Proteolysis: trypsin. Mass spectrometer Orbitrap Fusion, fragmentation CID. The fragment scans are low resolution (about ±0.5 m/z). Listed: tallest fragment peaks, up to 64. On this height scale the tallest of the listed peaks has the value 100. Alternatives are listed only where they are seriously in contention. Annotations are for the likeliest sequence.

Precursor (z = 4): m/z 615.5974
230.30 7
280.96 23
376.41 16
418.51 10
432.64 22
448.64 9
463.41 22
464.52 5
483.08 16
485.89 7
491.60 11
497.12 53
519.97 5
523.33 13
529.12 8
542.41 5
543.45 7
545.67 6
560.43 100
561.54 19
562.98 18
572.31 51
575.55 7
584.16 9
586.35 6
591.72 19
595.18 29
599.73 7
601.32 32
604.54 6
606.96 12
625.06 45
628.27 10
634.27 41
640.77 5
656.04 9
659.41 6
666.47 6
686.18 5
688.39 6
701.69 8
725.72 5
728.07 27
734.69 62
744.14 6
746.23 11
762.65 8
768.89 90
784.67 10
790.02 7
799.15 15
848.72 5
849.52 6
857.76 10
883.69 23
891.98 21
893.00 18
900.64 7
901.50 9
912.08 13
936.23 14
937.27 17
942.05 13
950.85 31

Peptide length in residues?
It contains 18 residues.

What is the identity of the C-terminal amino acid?
K (lysine).

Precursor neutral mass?
Take the m/z, subtract 1.00728, multiply what remains by 4, and you get 2458.360 Da.

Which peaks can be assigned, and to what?
- y1, 376.41
- y2, 463.41
- y3, 560.43
- y3++, 280.96
- y4, 659.41
- y11++, 734.69
- y12++, 799.15
- y14++, 912.08
- b6++, 432.64
- b7++, 497.12
- b10+++, 448.64
- b11+++, 491.60
- b13++, 857.76
- b13+++, 572.31
- b14+++, 601.32
- b15++, 950.85
- b15+++, 634.27
- y3-H2O, 542.41
- y3-NH3, 543.45
- b3-NH3 or b12-H2O+++, 523.33
- y2 isotope, 464.52
- y3 isotope, 561.54

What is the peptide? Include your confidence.
(tmt)-RPGPPEEPPRELESVPSK(tmt)
Chance of being right: 99%